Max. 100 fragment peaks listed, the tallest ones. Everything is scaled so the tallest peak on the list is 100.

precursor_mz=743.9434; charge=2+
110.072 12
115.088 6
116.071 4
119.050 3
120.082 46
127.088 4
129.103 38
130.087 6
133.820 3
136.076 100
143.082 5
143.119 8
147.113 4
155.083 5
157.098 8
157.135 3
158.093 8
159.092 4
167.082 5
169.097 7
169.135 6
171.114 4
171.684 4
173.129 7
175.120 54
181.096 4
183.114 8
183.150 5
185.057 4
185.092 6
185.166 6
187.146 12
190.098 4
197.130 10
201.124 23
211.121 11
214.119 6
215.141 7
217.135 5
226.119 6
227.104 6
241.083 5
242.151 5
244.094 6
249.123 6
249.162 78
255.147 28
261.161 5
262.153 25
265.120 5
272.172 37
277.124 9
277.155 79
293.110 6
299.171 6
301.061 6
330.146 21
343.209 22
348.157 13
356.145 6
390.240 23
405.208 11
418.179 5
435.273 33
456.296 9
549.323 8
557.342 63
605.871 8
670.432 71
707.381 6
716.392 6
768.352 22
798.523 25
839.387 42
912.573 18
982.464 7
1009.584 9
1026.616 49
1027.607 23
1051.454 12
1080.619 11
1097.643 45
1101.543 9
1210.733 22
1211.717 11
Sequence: LYLANNKLTLAPR (secure)
Mods: none; Theoretical neutral mass: 1485.8667 Da; Precursor mass error: +3.7 ppm; Protein match: Podocan (PODN, Q7Z5L7); Location: 151-163; Organism: Homo sapiens; Measured neutral mass: 1485.872 Da
Assignments:
136.076: imm Y
158.093: y1-NH3
169.097: int(AP)
175.120: y1
187.146: int(LT-CO)
197.130: int(LT-H2O)
215.141: int(LT)
249.162: a2
255.147: y2-NH3
272.172: y2
277.155: b2
299.171: int(LAN)
343.209: y3
390.240: b3
456.296: y4
549.323: y10^2
557.342: y5
605.871: y11^2
670.432: y6
798.523: y7
912.573: y8
1009.584: y9-NH3
1026.616: y9
1080.619: y10-NH3
1097.643: y10
1210.733: y11

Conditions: Taxon: Homo sapiens. The fragments were produced by HCD.